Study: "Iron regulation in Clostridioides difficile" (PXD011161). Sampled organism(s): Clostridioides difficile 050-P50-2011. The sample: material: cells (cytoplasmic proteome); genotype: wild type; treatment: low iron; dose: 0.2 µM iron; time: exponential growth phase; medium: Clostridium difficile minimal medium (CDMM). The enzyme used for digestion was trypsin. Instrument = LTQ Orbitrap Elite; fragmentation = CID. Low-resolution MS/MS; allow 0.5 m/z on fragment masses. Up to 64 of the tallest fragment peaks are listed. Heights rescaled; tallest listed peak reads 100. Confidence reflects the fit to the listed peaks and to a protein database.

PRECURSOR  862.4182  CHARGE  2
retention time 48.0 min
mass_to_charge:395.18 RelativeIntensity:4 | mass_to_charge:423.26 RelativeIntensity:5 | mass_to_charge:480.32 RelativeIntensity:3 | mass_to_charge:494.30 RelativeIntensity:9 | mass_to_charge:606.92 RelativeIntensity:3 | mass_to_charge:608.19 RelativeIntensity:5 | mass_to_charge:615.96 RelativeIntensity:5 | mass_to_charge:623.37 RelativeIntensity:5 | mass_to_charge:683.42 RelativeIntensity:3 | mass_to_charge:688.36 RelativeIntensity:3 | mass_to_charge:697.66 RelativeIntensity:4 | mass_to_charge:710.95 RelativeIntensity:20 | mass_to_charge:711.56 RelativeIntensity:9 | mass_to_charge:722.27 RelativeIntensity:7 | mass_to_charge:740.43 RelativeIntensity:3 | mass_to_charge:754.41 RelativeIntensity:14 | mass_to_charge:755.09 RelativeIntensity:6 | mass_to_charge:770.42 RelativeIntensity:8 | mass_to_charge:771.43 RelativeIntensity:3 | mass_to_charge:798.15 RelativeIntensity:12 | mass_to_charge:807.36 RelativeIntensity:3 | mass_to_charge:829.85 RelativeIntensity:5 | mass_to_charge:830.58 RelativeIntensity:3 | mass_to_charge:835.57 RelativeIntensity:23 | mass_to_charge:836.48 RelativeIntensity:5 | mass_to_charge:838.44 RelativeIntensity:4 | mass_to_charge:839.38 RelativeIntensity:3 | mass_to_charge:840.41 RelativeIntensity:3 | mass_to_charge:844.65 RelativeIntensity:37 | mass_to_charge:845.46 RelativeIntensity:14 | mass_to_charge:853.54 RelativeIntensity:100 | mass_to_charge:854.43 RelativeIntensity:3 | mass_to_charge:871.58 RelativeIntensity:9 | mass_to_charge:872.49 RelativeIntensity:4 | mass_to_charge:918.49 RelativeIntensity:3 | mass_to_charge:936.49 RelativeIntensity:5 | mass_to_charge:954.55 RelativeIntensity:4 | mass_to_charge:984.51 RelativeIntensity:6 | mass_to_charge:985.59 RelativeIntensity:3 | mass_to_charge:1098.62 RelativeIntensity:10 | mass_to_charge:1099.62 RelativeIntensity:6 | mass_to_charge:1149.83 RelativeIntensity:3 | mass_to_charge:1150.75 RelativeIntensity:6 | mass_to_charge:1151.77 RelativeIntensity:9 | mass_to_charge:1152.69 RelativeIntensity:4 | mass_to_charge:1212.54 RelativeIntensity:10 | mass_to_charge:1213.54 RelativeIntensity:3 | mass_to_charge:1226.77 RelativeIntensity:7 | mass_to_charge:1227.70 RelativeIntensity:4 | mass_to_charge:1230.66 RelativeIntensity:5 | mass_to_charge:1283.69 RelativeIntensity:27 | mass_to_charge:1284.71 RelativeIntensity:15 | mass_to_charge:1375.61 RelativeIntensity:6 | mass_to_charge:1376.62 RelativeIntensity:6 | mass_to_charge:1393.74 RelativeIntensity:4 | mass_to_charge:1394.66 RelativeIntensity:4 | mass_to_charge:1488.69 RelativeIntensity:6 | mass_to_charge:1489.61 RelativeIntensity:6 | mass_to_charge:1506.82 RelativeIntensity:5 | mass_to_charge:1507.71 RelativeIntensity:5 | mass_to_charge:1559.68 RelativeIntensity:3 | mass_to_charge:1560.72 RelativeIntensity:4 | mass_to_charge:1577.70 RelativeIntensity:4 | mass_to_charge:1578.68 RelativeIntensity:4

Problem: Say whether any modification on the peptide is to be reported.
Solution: Negative.

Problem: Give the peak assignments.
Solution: 853.54 -> precursor-H2O++, 1283.69 -> y11, 710.95 -> y12++, 1284.71 -> y11 isotope, 754.41 -> y13++, 798.15 -> y14++, 1212.54 -> b11-H2O, 1098.62 -> y9, 494.30 -> y4, 871.58 -> y7, 770.42 -> y6, 722.27 -> b7-H2O, 1226.77 -> y10, 1376.62 -> b12-NH3, 1099.62 -> y9 isotope, 984.51 -> y8, 1489.61 -> b13-NH3, 1488.69 -> b13-H2O, 1375.61 -> b12-H2O, 623.37 -> y5, 1230.66 -> b11, 1506.82 -> b13, 608.19 -> b6-H2O, 936.49 -> b9-H2O, 423.26 -> b4-H2O, 1393.74 -> b12, 954.55 -> b9, 872.49 -> y7 isotope, 1560.72 -> b14-NH3, 1227.70 -> y10 isotope, 1394.66 -> b12 isotope, 740.43 -> b7, 985.59 -> y8 isotope, 1559.68 -> b14-H2O, 480.32 -> b5-H2O, 771.43 -> y6 isotope

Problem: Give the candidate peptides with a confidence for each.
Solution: ESSHGQNITFEYIAK
Confidence: almost certain, 99%

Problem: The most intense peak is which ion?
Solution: The m/z 853.54 peak is precursor-H2O++, meaning the whole peptide after loss of water.